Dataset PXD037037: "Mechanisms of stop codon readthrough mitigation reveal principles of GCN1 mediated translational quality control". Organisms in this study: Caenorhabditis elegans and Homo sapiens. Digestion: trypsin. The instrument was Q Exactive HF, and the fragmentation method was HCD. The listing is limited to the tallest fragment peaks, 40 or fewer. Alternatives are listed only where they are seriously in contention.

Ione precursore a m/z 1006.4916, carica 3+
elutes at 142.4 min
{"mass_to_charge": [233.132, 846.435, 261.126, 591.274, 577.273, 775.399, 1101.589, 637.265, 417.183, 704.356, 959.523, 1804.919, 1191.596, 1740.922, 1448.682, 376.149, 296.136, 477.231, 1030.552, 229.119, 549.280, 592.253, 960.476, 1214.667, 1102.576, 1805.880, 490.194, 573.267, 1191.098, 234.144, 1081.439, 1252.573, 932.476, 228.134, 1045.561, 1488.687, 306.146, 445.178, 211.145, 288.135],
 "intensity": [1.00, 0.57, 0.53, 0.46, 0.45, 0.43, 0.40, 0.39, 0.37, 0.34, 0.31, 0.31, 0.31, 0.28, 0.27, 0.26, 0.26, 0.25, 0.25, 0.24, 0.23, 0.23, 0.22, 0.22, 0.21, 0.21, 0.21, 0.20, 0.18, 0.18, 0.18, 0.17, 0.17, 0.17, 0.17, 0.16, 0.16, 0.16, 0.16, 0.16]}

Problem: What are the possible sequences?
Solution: M[+15.9949]LDNFPDNLHPM[+15.9949]AQFIAAIAALNNESK, 99%

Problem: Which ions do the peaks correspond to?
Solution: a2 (233.132), y8 (846.435), b2 (261.126), y5 (591.274), PDNLH internal (577.273), y7 (775.399), y11 (1101.589), b5 (637.265), y6 (704.356), y9 (959.523), y17 (1804.919), y22²⁺ 13C (1191.596), y17-CH4SO (1740.922), b3 (376.149), y5²⁺ (296.136), y4 (477.231), y10 (1030.552), LD internal (229.119), y12 (1214.667), b4 (490.194), y5-H2O (573.267), y22²⁺ (1191.098), y2 (234.144), NL internal (228.134)

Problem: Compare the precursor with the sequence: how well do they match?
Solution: The mass error is +3.5 ppm, as the calculated m/z is 1006.4880.

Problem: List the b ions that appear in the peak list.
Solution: b2, b3, b4 and b5.